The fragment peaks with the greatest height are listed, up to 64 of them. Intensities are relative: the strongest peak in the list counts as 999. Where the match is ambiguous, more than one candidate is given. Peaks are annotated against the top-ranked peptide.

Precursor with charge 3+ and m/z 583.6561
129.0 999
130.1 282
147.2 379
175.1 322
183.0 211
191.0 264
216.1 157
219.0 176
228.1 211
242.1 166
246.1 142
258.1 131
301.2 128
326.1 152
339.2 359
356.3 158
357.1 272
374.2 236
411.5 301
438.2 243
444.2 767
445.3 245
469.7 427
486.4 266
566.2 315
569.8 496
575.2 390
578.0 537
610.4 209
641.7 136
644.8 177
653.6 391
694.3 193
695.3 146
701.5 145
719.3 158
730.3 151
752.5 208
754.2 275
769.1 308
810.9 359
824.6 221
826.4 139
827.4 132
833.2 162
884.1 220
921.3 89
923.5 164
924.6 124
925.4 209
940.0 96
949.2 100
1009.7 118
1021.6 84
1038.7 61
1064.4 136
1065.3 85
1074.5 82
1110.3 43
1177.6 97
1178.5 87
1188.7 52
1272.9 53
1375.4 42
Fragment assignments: 129.0: y1-H2O, 147.2: y1, 228.1: y2-H2O, 242.1: b2, 246.1: y2, 339.2: b3-H2O, 357.1: b3, 411.5: b7++, 444.2: y4, 445.3: y4 M+1, 578.0: prec-H2O+++, 610.4: b5, 653.6: b12++, 752.5: b14++, 754.2: y14++, 810.9: y15++, 826.4: y8, 923.5: b8, 924.6: b8 M+1
Proposed sequence: KLDRPPDTPAVDPTVK
Match probability: 99%
Precursor error: -0.2 ppm
Cleavages seen: 9 of 15
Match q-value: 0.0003
Order taken from the database: R4-P5, P6-D7, P9-D12, P13-T14

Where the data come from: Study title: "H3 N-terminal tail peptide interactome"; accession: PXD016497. The sample was obtained from Xenopus laevis. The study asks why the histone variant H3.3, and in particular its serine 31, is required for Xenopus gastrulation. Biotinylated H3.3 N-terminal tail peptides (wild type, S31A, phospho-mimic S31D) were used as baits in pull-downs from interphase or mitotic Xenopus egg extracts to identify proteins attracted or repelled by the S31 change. The sample: material: egg extract; extract: biotinylated H3.3 N-terminal tail peptide pull-down, streptavidin beads. Enzyme used for proteolysis: trypsin. MS instrument: Orbitrap Fusion | fragmentation: HCD. Fragment tolerance: 0.5 m/z.